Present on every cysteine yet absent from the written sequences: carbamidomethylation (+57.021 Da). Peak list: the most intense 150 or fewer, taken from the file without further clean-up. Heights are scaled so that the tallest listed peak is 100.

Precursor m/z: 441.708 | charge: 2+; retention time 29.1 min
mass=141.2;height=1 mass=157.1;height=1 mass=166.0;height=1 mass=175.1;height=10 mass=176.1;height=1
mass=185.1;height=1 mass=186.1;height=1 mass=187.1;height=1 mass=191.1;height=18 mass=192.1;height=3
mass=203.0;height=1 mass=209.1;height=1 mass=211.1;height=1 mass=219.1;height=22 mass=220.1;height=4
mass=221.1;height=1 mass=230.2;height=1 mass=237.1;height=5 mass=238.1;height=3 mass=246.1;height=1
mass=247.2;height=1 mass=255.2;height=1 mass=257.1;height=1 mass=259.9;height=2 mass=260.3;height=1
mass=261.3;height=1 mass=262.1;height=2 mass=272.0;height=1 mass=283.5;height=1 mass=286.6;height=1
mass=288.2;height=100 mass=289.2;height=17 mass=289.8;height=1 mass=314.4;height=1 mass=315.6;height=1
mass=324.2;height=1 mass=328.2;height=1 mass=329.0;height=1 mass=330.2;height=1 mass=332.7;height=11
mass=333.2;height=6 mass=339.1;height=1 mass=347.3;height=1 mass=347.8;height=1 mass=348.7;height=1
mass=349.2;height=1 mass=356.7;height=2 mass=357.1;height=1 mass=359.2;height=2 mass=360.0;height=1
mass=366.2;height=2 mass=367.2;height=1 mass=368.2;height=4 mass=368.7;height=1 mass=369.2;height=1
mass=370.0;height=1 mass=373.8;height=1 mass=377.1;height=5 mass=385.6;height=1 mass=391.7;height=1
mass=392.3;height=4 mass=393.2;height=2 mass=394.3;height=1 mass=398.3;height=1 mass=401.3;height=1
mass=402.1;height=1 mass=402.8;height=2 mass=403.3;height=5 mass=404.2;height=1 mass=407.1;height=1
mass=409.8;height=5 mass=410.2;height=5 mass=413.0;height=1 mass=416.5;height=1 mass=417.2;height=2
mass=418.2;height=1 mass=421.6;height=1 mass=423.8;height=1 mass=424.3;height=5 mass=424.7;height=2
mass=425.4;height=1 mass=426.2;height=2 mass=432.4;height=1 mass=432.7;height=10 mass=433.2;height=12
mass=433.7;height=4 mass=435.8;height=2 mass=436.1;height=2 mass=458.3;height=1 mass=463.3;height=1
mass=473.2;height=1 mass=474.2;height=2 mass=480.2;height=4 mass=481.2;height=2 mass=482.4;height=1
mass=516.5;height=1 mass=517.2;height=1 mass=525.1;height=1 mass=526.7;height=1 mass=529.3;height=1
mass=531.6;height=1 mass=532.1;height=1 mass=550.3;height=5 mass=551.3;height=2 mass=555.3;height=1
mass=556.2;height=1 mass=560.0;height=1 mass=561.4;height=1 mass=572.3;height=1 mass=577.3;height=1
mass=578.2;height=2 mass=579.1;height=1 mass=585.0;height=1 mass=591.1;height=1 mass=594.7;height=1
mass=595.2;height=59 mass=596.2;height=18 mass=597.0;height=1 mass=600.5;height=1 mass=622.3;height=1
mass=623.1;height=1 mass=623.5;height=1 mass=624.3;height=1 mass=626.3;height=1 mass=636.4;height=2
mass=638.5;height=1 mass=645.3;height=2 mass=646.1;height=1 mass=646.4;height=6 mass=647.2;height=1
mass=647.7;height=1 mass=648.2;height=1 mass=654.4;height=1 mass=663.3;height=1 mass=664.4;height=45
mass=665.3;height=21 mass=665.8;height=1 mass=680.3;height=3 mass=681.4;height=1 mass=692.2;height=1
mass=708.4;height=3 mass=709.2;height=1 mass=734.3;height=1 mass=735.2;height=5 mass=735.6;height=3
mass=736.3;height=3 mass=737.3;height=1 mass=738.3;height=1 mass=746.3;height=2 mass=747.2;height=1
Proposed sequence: FANM[+15.9949]DIR
Est. probability: 95%
Runners-up: M[+15.9949]AFNDLR - 5%
More than one peptide fits the precursor and some of the fragments.
Modified residues: oxidation on M4 | Calculated mass: 881.4065 Da | Cleavages seen: 6 of 6 | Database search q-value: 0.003 | Organism: Prymnesium parvum | Observed mass: 881.401 Da
Fragment ions, assuming the first: y_1 (175.1), a_2 (191.1), b_2 (219.1), y_2 (288.2), y_5²⁺ (332.7), b_3 (333.2), y_6²⁺ (368.2), y_3 (403.3), y_3 13C (404.2), prec-H2O²⁺ (432.7), b_4 (480.2), y_4 (550.3), y_4 13C (551.3), b_5-NH3 (578.2), b_5-NH3 13C (579.1), b_5 (595.2), b_5 13C (596.2), y_5-H2O (646.4), y_5-H2O 13C (647.2), y_5 (664.4), y_5 13C (665.3), a_6 (680.3), b_6 (708.4)

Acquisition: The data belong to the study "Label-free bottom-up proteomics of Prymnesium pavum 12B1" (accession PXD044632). Species sampled: Prymnesium parvum. Sample details: strain: 12B1; material: lyophilized cell pellet; extract: tryptic peptides (urea/SDS lysate). Digest: trypsin. These are CID spectra acquired on Orbitrap Fusion. Fragment masses are of low resolution, good to about 0.5 m/z.